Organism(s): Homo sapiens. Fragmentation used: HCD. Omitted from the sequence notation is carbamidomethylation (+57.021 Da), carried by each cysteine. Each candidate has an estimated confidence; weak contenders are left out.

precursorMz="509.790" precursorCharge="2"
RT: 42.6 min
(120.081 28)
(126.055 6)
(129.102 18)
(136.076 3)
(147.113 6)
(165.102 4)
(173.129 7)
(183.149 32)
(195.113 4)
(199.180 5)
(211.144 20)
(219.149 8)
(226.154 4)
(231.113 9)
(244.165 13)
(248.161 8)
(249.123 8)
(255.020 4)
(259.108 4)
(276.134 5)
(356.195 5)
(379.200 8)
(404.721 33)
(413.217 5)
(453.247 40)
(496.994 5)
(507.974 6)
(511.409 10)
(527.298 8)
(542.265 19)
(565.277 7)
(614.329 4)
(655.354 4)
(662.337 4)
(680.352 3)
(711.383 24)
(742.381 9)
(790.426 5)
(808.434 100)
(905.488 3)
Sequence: LPPPSPWPK
P(correct): 99%
Calculated monoisotopic mass: 1017.5648 Da | Bonds covered: 7 of 8 | Taxon: Homo sapiens | Residues whose order the peaks leave open: P6-W7
Peaks accounted for:
129.102: y(1)-H2O
147.113: y(1)
183.149: a(2)
195.113: internal-PP
211.144: b(2)
226.154: y(2)-H2O
244.165: y(2)
356.195: y(6) 2+
379.200: internal-PPPS
404.721: y(7) 2+
413.217: y(3)-NH3
453.247: y(8) 2+
527.298: y(4)
565.277: internal-PPSPW
614.329: y(5)
711.383: y(6)
790.426: y(7)-H2O
808.434: y(7)
905.488: y(8)